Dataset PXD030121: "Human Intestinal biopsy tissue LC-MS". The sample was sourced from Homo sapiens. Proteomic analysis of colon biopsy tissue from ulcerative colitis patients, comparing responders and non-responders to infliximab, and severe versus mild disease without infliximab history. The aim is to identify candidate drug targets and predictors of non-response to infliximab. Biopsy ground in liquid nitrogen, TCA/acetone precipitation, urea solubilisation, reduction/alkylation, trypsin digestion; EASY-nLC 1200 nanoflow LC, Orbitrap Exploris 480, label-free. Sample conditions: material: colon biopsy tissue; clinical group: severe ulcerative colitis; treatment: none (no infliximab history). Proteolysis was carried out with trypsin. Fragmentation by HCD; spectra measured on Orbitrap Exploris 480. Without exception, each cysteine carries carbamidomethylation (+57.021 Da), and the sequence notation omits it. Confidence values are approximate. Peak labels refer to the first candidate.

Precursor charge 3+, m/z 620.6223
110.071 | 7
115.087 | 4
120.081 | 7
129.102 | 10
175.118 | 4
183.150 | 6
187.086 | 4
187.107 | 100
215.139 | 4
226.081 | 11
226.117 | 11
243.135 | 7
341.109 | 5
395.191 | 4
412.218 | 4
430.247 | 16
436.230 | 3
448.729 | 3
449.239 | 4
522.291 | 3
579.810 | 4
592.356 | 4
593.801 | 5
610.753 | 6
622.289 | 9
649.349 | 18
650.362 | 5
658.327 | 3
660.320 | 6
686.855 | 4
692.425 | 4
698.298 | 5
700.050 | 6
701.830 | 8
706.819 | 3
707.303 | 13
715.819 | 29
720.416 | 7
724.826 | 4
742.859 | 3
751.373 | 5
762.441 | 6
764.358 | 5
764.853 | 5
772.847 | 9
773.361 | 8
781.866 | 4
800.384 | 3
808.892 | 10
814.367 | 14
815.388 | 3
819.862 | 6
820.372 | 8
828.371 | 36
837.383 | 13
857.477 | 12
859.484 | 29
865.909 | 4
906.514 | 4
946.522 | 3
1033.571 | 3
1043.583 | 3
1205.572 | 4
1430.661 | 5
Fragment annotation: 187.107 y2 +PA, 412.218 y4 +PQ, 906.514 y8, 1043.583 y9 +H, 522.291 y9^2, 686.855 y12^2 +DDV, 751.373 y13^2 +E, 808.892 y14^2 +D, 865.909 y15^2 +N, 724.826 b12^2, 773.361 b13^2 +P, 837.383 b14^2 +Q, 395.191 y4-NH3, 742.859 y13-NH3^2, 800.384 y14-NH3^2, 226.081 b2-H2O, 341.109 b3-H2O, 610.753 b10-H2O^2, 715.819 b12-H2O^2, 764.358 b13-H2O^2, 828.371 b14-H2O^2, 226.117 internal-PQ, 110.071 imm(H), 764.853 b13-H2O^2 13C
Proposed peptide: ENDEDDVHQRPLPQPA
ID confidence: 99%
Also possible: -
Mods: none; Molecular formula: C77H118N24O30; Theoretical neutral mass: 1858.8446 Da; Error: +0.3 ppm; Bond coverage: 9 of 15; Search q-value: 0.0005; Protein match: Lymphocyte cytosolic protein 2 (LCP2, Q13094); Order taken from the database: D5-V7, Q9-L12, P15-A16